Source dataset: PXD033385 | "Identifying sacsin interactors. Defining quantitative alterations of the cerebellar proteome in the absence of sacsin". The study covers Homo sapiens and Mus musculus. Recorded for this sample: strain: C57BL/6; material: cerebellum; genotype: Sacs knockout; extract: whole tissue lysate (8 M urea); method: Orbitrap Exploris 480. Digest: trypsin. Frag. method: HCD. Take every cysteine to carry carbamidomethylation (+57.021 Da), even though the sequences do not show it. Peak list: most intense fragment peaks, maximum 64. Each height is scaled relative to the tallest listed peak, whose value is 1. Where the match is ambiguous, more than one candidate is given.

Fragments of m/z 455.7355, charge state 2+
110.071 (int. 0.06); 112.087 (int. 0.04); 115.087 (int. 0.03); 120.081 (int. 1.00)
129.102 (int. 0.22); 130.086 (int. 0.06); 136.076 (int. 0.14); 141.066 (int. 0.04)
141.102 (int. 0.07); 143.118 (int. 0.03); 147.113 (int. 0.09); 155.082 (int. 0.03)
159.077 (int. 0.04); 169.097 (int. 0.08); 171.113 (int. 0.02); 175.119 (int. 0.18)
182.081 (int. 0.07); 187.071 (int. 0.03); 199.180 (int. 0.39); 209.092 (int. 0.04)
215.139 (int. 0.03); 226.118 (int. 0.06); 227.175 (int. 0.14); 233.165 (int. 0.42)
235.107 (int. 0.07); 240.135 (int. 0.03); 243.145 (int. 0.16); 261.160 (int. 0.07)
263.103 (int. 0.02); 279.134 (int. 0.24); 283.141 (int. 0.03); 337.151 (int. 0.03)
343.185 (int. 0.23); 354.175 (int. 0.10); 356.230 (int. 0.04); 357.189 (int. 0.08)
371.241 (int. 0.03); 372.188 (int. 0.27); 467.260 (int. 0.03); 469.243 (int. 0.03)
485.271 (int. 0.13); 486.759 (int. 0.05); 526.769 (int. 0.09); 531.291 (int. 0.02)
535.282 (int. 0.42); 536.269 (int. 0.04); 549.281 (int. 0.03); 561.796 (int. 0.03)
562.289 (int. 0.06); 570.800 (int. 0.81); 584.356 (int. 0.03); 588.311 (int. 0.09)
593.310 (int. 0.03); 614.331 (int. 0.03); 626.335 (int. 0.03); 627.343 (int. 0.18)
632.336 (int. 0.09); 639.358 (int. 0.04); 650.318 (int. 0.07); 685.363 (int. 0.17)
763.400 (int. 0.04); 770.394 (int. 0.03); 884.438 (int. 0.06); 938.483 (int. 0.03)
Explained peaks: 120.081 = Imm-F | 136.076 = Imm-Y | 182.081 = y(1) | 233.165 = a(2) | 243.145 = b(2)-H2O | 261.160 = b(2) | 279.134 = y(2) | 354.175 = NKE-H2O internal | 356.230 = LNK internal | 357.189 = b(3)-H2O | 372.188 = NKE internal | 469.243 = NKEP internal | 485.271 = LNKE internal | 536.269 = y(4) | 614.331 = b(5)-H2O | 632.336 = b(5) | 650.318 = y(5) | 763.400 = y(6)
First choice: FLNKEPY, probability 98%
Modified residues: none
Chemical formula: C44H63N9O12
Precursor mass error: -3.5 ppm
Intensity explained: 41%
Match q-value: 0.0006
Precursor neutral mass: 909.456 Da
Order not shown by the fragments: K4-E5